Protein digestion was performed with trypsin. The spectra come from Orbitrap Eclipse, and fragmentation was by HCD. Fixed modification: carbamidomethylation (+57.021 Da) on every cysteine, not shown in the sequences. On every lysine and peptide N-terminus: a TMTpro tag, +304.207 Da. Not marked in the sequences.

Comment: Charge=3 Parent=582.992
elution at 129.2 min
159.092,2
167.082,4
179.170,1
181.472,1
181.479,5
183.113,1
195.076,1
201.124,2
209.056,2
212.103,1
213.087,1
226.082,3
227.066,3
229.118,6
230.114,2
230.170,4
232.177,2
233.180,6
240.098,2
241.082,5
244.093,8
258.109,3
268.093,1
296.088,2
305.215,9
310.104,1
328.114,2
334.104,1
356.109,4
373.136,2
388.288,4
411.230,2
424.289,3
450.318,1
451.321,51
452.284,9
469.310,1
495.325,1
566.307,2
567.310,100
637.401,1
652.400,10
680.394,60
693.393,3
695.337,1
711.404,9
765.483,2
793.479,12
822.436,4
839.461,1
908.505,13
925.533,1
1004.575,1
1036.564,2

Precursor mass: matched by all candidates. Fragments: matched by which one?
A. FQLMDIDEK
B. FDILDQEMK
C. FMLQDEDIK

Option B. Matched fragment ions of the b and y series: 2 for A, 9 for B and 2 for C.

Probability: 99%
Fragment matches: 201.12 is internal-DI-CO; 229.12 is internal-DI; 230.11 is internal-QE-CO; 240.10 is internal-QE-H2O; 244.09 is internal-DQ; 258.11 is internal-QE; 305.22 is tag ion; 373.14 is internal-DQE; 411.23 is y4-H2O++; 424.29 is a1; 451.32 is y1; 452.28 is b1; 567.31 is b2; 652.40 is a3; 680.39 is b3; 693.39 is y3-H2O; 711.40 is y3; 765.48 is a4; 793.48 is b4; 822.44 is y4-NH3; 839.46 is y4; 908.51 is b5; 1036.56 is b6